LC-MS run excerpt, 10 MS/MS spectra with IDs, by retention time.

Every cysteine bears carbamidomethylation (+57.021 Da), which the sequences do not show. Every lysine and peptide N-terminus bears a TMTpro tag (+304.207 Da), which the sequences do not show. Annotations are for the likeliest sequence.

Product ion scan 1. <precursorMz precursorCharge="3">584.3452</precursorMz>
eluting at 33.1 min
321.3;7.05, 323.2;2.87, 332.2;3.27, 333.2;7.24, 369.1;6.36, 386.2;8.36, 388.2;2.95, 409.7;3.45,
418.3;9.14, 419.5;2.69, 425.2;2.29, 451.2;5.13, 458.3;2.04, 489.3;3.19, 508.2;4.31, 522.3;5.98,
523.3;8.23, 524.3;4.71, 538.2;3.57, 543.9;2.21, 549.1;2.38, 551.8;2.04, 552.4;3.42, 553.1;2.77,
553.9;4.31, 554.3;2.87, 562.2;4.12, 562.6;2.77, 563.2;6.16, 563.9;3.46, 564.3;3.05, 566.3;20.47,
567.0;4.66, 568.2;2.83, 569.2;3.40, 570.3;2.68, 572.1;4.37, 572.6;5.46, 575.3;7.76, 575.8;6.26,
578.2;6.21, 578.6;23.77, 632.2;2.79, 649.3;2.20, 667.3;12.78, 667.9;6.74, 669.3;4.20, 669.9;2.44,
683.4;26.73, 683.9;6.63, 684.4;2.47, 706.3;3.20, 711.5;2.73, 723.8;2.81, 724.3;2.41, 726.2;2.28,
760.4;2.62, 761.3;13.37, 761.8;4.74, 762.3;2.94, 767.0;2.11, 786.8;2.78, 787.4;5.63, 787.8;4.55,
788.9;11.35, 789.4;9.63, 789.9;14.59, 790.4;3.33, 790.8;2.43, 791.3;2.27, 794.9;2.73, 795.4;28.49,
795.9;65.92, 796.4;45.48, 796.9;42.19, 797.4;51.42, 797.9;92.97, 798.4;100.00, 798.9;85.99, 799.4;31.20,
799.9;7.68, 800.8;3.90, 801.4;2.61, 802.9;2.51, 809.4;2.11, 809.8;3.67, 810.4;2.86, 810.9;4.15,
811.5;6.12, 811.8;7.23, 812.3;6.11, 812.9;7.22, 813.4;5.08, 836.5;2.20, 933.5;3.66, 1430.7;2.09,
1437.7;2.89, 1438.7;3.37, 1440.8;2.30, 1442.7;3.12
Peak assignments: 386.2 y3, 418.3 b1, 419.5 b1 M+1, 489.3 b2, 523.3 y6(2+), 578.6 prec-H2O(3+), 649.3 b3, 667.3 y9(2+), 683.4 b7(2+), 706.3 b4, 788.9 b9(2+), 933.5 b6
Leading candidate: LACGLNKPNR
Assignment confidence: 0.90

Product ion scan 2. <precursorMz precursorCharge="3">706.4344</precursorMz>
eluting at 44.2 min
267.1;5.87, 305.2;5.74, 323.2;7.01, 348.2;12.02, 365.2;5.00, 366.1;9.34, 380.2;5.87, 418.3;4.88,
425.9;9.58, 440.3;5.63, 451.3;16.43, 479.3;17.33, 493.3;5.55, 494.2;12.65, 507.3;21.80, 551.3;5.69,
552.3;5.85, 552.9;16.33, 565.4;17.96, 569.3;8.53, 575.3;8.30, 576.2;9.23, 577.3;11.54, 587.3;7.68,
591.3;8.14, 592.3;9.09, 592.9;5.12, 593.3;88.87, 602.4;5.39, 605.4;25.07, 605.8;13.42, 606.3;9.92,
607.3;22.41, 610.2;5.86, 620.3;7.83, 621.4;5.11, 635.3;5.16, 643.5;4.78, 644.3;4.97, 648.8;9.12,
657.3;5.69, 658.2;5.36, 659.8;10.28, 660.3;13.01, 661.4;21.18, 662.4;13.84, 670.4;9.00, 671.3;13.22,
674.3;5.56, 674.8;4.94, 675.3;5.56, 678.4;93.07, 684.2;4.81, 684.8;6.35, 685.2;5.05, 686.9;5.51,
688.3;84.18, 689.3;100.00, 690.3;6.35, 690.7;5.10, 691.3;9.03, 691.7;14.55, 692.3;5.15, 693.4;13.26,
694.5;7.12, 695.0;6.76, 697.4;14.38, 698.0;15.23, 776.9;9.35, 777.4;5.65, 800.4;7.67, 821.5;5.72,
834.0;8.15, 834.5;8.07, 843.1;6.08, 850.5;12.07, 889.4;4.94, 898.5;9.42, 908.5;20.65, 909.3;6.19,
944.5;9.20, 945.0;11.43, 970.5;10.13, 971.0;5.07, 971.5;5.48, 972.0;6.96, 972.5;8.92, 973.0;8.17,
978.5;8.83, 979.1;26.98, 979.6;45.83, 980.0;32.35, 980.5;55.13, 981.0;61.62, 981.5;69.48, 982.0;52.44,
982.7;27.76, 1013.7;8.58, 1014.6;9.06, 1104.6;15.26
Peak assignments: 418.3 b1, 425.9 b2(2+), 451.3 y1, 507.3 b3(2+), 552.9 y7(2+), 565.4 y2, 605.4 b5(2+), 648.8 b6(2+), 693.4 y3, 694.5 y3 M+1, 776.9 b8(2+), 821.5 y4, 834.0 b9(2+), 850.5 b2 or y9(2+), 908.5 y5, 909.3 y5 M+1, 1013.7 b3, 1104.6 y7
Leading candidate: LKYPVSQQNK
Assignment confidence: 0.90

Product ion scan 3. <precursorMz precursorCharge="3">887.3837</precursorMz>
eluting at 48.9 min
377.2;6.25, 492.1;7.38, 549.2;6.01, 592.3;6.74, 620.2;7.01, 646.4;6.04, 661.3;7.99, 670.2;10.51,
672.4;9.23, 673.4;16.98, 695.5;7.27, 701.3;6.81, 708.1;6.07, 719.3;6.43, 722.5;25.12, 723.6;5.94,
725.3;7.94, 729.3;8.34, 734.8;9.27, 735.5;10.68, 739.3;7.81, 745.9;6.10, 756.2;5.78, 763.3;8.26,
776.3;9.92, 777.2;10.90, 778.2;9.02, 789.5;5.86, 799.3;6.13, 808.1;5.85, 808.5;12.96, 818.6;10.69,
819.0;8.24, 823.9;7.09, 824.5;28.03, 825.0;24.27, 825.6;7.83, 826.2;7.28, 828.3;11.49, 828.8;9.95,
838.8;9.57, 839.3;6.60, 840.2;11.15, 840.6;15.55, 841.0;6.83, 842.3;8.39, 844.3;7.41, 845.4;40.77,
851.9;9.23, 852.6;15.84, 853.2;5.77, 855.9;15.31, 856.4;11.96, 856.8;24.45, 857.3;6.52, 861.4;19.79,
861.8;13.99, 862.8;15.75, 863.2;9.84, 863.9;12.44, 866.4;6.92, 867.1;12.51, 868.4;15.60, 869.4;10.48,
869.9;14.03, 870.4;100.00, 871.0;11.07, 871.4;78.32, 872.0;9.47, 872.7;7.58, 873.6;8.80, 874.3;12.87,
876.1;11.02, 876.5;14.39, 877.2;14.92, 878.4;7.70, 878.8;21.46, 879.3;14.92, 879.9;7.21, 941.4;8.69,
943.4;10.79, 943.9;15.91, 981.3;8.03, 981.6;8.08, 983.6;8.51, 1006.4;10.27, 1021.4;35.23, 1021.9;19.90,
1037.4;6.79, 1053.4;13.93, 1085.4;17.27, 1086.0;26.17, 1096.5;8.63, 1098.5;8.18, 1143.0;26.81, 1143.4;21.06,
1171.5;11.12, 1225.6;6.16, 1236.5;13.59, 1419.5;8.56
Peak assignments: 377.2 y4, 492.1 y5, 592.3 b3, 620.2 y6, 661.3 y12(2+), 734.8 b10(2+), 739.3 b4, 763.3 b11(2+), 776.3 y7, 840.6 y15(2+), 868.4 b5, 869.4 b5 M+1, 877.2 y8, 878.4 y8 M+1, 981.6 b6, 1006.4 y9, 1021.4 b15(2+), 1085.4 b16(2+), 1096.5 b7
Leading candidate: GTEFELDQDEGEETRQDGEDG
Assignment confidence: 0.90

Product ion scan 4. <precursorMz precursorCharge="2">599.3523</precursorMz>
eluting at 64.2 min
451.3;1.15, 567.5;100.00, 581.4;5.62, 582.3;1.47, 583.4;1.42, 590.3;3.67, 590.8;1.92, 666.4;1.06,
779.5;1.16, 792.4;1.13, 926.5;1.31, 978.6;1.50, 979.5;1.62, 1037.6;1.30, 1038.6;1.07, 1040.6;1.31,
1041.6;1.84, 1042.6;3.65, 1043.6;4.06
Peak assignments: 590.3 prec-H2O(2+)
Leading candidate: TFLLM(+15.99)PR
Assignment confidence: 0.90

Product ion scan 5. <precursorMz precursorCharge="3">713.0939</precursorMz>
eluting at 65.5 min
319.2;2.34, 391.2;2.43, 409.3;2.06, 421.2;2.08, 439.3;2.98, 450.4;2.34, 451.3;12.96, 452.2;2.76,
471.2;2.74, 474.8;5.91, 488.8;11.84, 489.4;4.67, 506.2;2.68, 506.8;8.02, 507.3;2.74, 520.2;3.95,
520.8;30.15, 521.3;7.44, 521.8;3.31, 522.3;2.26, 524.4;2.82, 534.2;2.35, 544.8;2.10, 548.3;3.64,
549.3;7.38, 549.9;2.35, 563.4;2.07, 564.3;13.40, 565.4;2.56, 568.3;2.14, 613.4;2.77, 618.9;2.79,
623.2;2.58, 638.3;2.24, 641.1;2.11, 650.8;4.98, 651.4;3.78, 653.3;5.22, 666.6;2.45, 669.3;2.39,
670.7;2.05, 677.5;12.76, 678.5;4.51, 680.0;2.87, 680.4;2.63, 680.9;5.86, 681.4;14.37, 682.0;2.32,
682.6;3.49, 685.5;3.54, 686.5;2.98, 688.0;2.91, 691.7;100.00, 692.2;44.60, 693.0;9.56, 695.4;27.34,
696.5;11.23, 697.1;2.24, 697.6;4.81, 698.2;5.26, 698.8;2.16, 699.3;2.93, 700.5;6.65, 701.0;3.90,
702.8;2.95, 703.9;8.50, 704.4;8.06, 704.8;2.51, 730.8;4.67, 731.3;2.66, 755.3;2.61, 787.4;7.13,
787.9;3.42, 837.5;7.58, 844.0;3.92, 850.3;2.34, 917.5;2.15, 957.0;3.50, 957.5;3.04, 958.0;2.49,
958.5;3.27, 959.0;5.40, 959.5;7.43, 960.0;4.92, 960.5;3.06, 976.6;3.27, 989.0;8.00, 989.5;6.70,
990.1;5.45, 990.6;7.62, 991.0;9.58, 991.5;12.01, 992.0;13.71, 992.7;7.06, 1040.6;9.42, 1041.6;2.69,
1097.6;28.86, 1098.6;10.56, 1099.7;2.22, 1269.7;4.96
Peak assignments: 451.3 y1, 452.2 y1 M+1, 520.8 b4(2+), 549.3 y6(2+), 564.3 y2, 565.4 y2 M+1, 650.8 b6(2+), 677.5 y3, 678.5 y3 M+1, 730.8 b7(2+), 787.4 b8(2+), 837.5 y4, 844.0 b9(2+), 1040.6 b4, 1041.6 b4 M+1, 1097.6 y6, 1098.6 y6 M+1
Leading candidate: KM(+15.99)GVPYCIIK
Assignment confidence: 0.99

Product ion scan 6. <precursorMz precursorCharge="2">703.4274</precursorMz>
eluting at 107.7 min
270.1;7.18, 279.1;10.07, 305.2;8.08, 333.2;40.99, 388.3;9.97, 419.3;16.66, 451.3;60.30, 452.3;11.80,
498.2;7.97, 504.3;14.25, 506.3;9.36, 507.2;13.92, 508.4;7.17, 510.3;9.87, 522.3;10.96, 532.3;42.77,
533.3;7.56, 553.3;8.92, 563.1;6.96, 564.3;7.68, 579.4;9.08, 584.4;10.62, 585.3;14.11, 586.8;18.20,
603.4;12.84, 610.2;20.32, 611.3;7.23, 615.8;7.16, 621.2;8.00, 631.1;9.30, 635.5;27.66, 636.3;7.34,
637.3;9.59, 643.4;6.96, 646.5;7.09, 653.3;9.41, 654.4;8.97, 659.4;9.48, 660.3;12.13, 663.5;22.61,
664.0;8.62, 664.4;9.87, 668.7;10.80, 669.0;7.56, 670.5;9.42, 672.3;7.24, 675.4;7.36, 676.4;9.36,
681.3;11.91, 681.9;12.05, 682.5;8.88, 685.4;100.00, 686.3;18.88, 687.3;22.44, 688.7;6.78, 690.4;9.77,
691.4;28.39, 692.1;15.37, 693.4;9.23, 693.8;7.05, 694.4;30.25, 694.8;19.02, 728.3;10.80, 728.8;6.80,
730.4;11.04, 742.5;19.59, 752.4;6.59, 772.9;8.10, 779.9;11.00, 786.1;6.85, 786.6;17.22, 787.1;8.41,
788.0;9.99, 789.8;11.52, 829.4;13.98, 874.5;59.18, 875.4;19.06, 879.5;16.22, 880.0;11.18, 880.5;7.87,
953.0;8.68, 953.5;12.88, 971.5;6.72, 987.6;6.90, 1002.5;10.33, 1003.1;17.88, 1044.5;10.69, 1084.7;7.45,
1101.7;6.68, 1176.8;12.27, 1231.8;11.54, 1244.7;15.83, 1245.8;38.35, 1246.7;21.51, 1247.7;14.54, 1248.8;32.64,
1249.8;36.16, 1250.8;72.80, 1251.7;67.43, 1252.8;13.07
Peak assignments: 305.2 y2-NH3, 419.3 b2, 504.3 a3, 532.3 b3, 533.3 b3 M+1, 646.5 y5-H2O, 694.4 prec-H2O(2+), 742.5 b5, 874.5 y7, 875.4 y7 M+1, 953.5 b7-H2O, 971.5 b7, 987.6 y8, 1044.5 y9, 1084.7 b8, 1231.8 b9
Leading candidate: GGLPITQLFR
Assignment confidence: 0.90

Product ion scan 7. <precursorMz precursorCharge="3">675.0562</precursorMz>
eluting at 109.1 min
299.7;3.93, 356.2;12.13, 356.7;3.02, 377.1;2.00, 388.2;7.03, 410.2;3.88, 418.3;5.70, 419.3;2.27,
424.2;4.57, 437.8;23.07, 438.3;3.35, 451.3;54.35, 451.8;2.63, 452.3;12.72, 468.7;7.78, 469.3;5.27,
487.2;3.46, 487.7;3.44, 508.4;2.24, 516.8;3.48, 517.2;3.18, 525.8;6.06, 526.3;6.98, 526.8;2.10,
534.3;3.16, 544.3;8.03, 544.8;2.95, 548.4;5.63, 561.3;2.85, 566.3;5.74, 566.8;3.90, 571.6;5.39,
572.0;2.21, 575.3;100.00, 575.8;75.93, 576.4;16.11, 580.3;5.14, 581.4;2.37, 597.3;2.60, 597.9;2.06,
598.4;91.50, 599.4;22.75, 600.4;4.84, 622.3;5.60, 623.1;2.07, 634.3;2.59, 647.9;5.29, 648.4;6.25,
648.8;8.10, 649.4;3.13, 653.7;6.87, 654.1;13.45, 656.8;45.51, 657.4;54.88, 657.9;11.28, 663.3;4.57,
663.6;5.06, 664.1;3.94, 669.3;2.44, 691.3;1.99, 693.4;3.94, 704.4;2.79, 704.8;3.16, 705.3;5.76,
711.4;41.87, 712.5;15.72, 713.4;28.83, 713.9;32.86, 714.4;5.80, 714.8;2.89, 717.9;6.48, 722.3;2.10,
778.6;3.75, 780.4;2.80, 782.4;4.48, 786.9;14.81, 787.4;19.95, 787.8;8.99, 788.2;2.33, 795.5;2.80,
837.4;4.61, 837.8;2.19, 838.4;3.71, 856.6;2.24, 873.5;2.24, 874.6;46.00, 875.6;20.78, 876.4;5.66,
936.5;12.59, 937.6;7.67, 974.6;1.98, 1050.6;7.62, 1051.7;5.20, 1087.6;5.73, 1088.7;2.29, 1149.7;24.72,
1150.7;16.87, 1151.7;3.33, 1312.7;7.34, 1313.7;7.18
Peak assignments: 356.2 y3(2+), 418.3 b1, 437.8 y4(2+), 451.3 y1, 544.3 y6(2+), 575.3 b9(2+), 580.3 y2-H2O, 598.4 y2, 599.4 y2 M+1, 657.4 b10(2+), 711.4 y3, 712.5 y3 M+1, 713.9 b11(2+), 780.4 b5, 787.4 b12(2+), 837.4 b6, 874.6 y4, 875.6 y4 M+1, 936.5 b7, 937.6 b7 M+1, 1050.6 b8, 1051.7 b8 M+1, 1087.6 y6, 1088.7 y6 M+1, 1149.7 b9, 1150.7 b9 M+1, 1312.7 b10, 1313.7 b10 M+1
Leading candidate: LGFGTGVNVYLM(+15.99)K
Assignment confidence: 0.99

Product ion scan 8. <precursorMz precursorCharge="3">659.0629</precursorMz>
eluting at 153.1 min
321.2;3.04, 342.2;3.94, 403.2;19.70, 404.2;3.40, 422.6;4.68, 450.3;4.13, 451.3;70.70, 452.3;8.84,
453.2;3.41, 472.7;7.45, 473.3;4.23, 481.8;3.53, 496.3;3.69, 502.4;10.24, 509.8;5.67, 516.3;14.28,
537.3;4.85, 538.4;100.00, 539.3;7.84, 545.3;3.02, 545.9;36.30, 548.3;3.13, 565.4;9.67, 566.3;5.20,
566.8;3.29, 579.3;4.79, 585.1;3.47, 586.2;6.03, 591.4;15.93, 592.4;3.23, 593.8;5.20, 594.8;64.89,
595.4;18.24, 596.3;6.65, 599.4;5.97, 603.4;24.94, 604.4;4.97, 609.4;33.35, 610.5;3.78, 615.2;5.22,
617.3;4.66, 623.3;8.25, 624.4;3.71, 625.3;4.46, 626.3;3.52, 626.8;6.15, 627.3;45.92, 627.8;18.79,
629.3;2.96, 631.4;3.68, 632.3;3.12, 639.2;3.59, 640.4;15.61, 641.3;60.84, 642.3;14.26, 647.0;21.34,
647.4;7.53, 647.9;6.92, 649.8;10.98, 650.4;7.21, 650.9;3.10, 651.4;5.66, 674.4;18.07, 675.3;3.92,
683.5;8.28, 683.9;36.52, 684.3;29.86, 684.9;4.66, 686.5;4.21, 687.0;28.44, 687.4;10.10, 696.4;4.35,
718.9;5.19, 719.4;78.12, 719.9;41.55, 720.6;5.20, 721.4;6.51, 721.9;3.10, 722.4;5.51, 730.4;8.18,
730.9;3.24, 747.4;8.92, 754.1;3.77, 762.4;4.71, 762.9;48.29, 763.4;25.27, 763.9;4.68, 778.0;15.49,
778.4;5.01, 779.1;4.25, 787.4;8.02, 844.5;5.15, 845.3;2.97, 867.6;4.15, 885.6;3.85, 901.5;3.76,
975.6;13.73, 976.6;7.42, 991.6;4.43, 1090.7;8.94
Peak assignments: 451.3 y1, 452.3 y1 M+1, 538.4 y2, 539.3 y2 M+1, 545.9 b7(2+), 591.4 y3-H2O, 609.4 y3, 610.5 y3 M+1, 627.3 b8(2+), 683.9 b9(2+), 719.4 b10(2+), 747.4 b4, 762.9 b11(2+), 844.5 b5, 845.3 b5 M+1, 885.6 y5, 991.6 b6, 1090.7 b7
Leading candidate: SLLEPFVYLASK
Assignment confidence: 0.99

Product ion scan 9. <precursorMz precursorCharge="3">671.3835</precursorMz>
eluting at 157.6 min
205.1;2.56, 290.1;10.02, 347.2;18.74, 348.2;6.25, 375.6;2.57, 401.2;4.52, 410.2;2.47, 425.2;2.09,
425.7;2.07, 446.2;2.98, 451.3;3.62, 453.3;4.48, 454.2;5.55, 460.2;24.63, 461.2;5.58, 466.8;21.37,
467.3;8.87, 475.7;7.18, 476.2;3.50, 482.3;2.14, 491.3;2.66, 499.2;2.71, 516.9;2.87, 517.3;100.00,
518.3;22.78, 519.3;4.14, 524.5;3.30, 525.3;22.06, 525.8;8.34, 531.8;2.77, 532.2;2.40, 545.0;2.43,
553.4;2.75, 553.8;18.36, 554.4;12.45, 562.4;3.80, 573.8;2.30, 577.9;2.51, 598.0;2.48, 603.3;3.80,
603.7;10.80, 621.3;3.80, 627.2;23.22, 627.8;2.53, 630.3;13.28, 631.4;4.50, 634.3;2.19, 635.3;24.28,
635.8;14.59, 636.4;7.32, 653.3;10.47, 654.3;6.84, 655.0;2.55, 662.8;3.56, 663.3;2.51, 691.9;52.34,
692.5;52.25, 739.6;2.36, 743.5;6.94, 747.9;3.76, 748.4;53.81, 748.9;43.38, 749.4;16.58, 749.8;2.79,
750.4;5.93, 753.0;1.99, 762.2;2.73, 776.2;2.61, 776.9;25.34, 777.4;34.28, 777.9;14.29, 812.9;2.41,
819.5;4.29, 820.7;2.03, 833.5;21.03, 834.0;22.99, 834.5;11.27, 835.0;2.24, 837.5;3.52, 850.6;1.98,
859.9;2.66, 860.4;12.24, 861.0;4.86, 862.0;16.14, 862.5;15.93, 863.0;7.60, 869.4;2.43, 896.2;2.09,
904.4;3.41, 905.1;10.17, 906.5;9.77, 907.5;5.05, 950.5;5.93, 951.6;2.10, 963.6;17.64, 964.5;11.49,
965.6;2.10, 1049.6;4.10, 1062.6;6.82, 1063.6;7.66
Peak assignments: 290.1 y2, 347.2 y3, 460.2 y4, 461.2 y4 M+1, 482.3 y9(2+), 491.3 b2, 499.2 y5-H2O, 517.3 y5, 518.3 y5 M+1, 525.3 b8(2+), 531.8 y10(2+), 553.8 b9(2+), 562.4 b3, 630.3 y6, 631.4 y6 M+1, 635.3 b10(2+), 691.9 b11(2+), 743.5 y7, 748.4 b12(2+), 777.4 b13(2+), 819.5 b6-H2O, 820.7 b6-H2O M+1, 833.5 b14(2+), 837.5 b6, 862.0 b15(2+), 906.5 y8, 907.5 y8 M+1, 950.5 b7, 951.6 b7 M+1, 963.6 y9, 964.5 y9 M+1, 1049.6 b8, 1062.6 y10
Leading candidate: SVATSSIVGYILGLGDR
Assignment confidence: 0.99

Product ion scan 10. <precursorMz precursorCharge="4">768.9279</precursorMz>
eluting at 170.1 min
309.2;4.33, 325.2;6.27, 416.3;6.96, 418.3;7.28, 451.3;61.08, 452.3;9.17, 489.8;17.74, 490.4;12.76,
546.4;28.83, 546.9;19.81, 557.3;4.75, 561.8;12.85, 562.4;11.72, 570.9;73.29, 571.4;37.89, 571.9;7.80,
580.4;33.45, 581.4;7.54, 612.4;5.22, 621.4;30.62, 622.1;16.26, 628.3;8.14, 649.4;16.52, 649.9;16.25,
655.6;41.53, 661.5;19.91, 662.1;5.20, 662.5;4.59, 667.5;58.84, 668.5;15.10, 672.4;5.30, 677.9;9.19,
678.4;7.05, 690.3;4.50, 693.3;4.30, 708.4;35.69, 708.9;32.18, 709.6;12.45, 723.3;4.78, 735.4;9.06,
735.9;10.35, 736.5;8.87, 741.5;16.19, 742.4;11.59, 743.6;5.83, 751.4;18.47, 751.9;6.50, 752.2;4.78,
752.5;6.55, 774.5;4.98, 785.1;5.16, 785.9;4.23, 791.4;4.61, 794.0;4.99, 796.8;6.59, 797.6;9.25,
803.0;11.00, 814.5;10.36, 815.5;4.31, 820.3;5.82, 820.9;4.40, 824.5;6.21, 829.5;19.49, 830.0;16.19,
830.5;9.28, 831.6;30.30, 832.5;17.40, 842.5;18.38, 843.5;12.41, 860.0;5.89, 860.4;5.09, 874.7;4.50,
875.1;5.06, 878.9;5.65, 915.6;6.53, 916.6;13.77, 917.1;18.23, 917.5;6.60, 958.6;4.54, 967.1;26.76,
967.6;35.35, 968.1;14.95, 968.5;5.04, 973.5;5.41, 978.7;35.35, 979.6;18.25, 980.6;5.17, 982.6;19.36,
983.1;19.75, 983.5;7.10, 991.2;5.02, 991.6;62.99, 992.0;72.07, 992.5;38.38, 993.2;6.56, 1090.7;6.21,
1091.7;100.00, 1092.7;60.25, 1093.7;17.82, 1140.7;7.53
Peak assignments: 418.3 b1, 451.3 y1, 452.3 y1 M+1, 562.4 y2-H2O, 570.9 y7(2+), 580.4 y2, 581.4 y2 M+1, 621.4 y8(2+), 661.5 b3, 667.5 y3, 668.5 y3 M+1, 735.4 y10(2+), 774.5 b4, 814.5 y4, 815.5 y4 M+1, 829.5 y12(2+), 831.6 b5, 832.5 b5 M+1, 915.6 y5, 916.6 b14(2+), 967.1 b15(2+), 978.7 b6, 979.6 b6 M+1, 991.6 y15(2+), 1091.7 b7, 1092.7 b7 M+1, 1140.7 y7
Leading candidate: IWGLGFLPQVSTDLTPQTFSEK
Assignment confidence: 0.99

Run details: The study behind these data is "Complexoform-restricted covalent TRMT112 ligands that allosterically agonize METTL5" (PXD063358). Species of origin: Homo sapiens. Experimental condition: strain: Ramos; material: cells; extract: streptavidin enrichment of probe-labelled proteins (protein-directed ABPP); method: TMT multiplex, MS3, Orbitrap; multiplexed conditions: DMSO or competitors FWG-1A, FWG-1B, FWG-2A, FWG-2B (50 µM, 3 h) followed by alkyne probes FWG-3A, FWG-3B, FWG-4A, FWG-4B (10 µM, 1 h); fraction: 01. Enzymatic digestion was performed using trypsin. Which fragmentation method? CID. Fragment tolerance: 0.5 m/z.